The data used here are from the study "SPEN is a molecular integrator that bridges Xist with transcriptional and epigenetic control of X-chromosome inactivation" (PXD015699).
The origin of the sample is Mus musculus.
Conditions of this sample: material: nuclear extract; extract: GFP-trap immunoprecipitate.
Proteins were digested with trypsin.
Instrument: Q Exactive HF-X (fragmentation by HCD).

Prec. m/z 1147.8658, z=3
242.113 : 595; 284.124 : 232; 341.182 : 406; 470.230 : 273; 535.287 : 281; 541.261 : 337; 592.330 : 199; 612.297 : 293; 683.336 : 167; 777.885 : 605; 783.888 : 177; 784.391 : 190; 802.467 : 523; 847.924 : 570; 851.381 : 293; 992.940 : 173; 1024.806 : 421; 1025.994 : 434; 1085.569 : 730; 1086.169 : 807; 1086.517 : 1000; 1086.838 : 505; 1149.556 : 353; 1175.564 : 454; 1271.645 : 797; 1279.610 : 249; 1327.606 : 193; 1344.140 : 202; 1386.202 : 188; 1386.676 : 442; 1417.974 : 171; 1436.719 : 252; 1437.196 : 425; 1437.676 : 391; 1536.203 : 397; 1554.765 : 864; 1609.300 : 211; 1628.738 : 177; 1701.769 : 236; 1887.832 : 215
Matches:
1. GEPSPTWESNITEKESDPADGEGPEPLSSALSK [probable, 90%]
Mods: none
Formula: C146H225N37O59
Calculated mass: 3440.5743 Da
Error: +0.4 ppm
Matched intensity: 29%
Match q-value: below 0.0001
Protein: Histone-lysine N-methyltransferase SETD5 (Setd5, Q5XJV7)
Location: 1194-1226
Protein's organism: Mus musculus
Measured neutral mass: 3440.576 Da
Residues whose order the peaks leave open: G1-P3, S4-W7, S9-D17, G21-E25, P26-L27, S28-K33
Fragment ions:
592.33: y6+
802.47: y8+
1271.65: y13+
1386.68: y14+
1554.77: y16+
777.89: y16++
1279.61: y25++
1344.14: y26++
284.12: b3+
1887.83: b17+
992.94: b18++